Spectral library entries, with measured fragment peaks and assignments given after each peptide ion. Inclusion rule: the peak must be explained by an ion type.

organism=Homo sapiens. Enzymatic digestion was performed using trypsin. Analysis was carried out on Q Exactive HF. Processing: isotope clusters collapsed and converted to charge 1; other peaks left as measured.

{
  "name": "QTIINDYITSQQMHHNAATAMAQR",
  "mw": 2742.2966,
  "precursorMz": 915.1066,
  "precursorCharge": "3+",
  "mz": [1070.506, 933.455, 1895.900, 213.089, 1782.809, 1144.529, 325.186, 175.118, 212.103, 2173.997, 553.294, 343.199, 230.114, 1207.570, 841.392, 819.414, 1338.602, 748.378, 438.271, 506.228],
  "rel": [999, 966, 836, 811, 690, 628, 622, 530, 489, 449, 386, 359, 350, 319, 298, 275, 248, 224, 198, 191],
  "ion": ["y10", "y9", "y17", "b2-NH3", "y16", "y20²⁺", "b3-H2O", "y1", "b2-H2O", "y19", "b5-NH3", "b3", "b2", "y11", "y15²⁺", "y8", "y12", "y7", "b4-H2O", "int INDY"]
}
Confidence in the match: very strong

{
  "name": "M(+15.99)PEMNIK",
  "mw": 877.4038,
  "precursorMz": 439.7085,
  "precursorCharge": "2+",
  "mz": [555.221, 147.113, 634.324, 181.098, 374.239, 731.372, 366.192, 260.196, 505.281, 668.311, 357.216, 310.141, 245.095],
  "rel": [999, 620, 346, 273, 240, 218, 173, 165, 159, 146, 108, 87, 76],
  "ion": ["b5-CH4SO", "y1", "y5", "b2-CH4SO", "y3", "y6", "y6²⁺", "y2", "y4", "b6-CH4SO", "y3-NH3", "b3-CH4SO", "b2"]
}
Confidence in the match: very strong

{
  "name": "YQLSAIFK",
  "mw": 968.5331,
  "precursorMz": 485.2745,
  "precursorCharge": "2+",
  "mz": [294.181, 254.149, 147.112, 272.158, 678.415, 292.128, 565.331, 275.102, 407.263, 478.302, 276.170],
  "rel": [999, 558, 488, 450, 362, 332, 273, 185, 175, 132, 127],
  "ion": ["y2", "int LSA-H2O", "y1", "int LSA", "y6", "b2", "y5", "b2-NH3", "y3", "y4", "y2-H2O"]
}
Confidence in the match: very strong

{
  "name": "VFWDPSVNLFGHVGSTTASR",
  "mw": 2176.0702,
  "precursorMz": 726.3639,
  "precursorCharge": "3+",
  "mz": [1119.550, 972.484, 679.336, 219.149, 159.091, 1346.675, 1629.828, 778.402, 915.462, 1232.633, 1532.777, 398.201, 247.144, 185.091, 1612.813, 622.318, 302.112, 266.149, 175.119, 511.286, 1445.754, 282.108, 167.081, 334.153, 449.179, 306.159, 301.149, 342.155, 157.096, 333.189, 200.139, 228.134, 300.117, 284.160, 187.106, 159.076, 214.118, 327.202, 375.201, 458.236, 535.287, 434.235, 159.112, 213.086, 414.232],
  "rel": [999, 899, 740, 699, 677, 598, 547, 413, 294, 247, 207, 206, 174, 146, 117, 98, 95, 95, 93, 88, 84, 78, 74, 71, 71, 69, 67, 62, 58, 58, 58, 54, 52, 50, 43, 42, 41, 41, 36, 34, 34, 32, 31, 29, 23],
  "ion": ["y11", "y10", "y7", "a2", "imm W", "y13", "y16", "y8", "y9", "y12", "y15", "int PSVN", "b2", "int PS", "y16-NH3", "y6", "int WD", "int PSV-H2O", "y1", "int PSVNL", "y14", "int DPS-H2O", "int PS-H2O", "int FW", "int FWD", "int FW-CO", "int SVN", "int FGH", "int VG", "y3", "int NL-CO", "int NL", "int DPS", "int PSV", "int SV", "int AS", "int VN", "int VNL", "int NLF", "y9²⁺", "y5", "y4", "int SV-CO", "int DP", "int SVNL"]
}
Confidence in the match: very strong

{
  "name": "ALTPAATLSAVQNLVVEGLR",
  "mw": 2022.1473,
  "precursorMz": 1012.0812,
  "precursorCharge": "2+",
  "mz": [1284.728, 1498.858, 1397.813, 1126.660, 1197.691, 1027.589, 1737.988, 1569.892, 240.134, 345.225, 169.097, 341.182, 899.526, 573.337, 185.129, 1640.929, 436.256, 157.133, 175.119, 672.404, 454.265, 474.266, 608.339, 785.486, 270.145, 286.177, 507.292, 525.305, 268.167, 252.134, 215.139, 181.097, 228.135, 199.108, 158.092, 541.300, 426.272, 197.128, 226.119, 1009.588, 1552.871, 244.131, 328.195, 213.160, 365.220, 383.232, 171.113],
  "rel": [999, 486, 434, 420, 410, 312, 260, 214, 209, 178, 171, 163, 138, 126, 123, 112, 105, 102, 91, 89, 74, 67, 62, 60, 58, 54, 48, 43, 42, 40, 36, 29, 28, 28, 27, 26, 24, 23, 21, 20, 20, 19, 17, 16, 16, 16, 15],
  "ion": ["y12", "y14", "y13", "y10", "y11", "y9", "y17", "y15", "int PAA", "y3", "int PA", "int TPAA", "y8", "y5", "b2", "y16", "b5-H2O", "a2", "y1", "y6", "b5", "y4", "b7-H2O", "y7", "int TPA", "b3", "b6-H2O", "b6", "b3-H2O", "int TPA-H2O", "int LT", "int TP-H2O", "int VQ", "int TP", "y1-NH3", "int PAATLS", "a5", "int LT-H2O", "int AAT-H2O", "y9-H2O", "y15-NH3", "int AAT", "y3-NH3", "int LV", "b4-H2O", "b4", "int AV"]
}
Confidence in the match: very strong

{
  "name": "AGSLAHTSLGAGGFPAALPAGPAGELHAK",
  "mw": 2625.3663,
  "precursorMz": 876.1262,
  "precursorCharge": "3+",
  "mz": [1047.557, 1227.610, 1080.547, 240.134, 169.097, 879.471, 1199.619, 950.503, 822.442, 654.352, 820.432, 537.278, 355.206, 147.113, 468.292, 226.119, 895.465, 966.506, 638.317, 838.448, 725.372, 1160.635, 1029.552, 209.104, 1399.786, 353.220, 1466.743, 614.307, 540.777, 1231.648, 620.308, 251.149, 509.283, 605.306, 337.198],
  "rel": [999, 362, 295, 269, 239, 229, 156, 131, 125, 68, 63, 63, 63, 61, 59, 59, 53, 49, 46, 45, 42, 41, 40, 40, 36, 35, 32, 31, 29, 27, 26, 24, 23, 23, 22],
  "ion": ["y11", "b14", "b13", "int PAA", "int PA", "y9", "a14", "y10", "y8", "y6", "b9-H2O", "b6", "y3", "y1", "y4", "int PAG", "b10", "b11", "b7", "b9", "b8", "y12", "y11-H2O", "int AH", "y15", "int PAAL", "b17", "b14²⁺", "b13²⁺", "b28-H2O²⁺", "b7-H2O", "int LH", "a6", "b14-H2O²⁺", "y3-H2O"]
}
Confidence in the match: very strong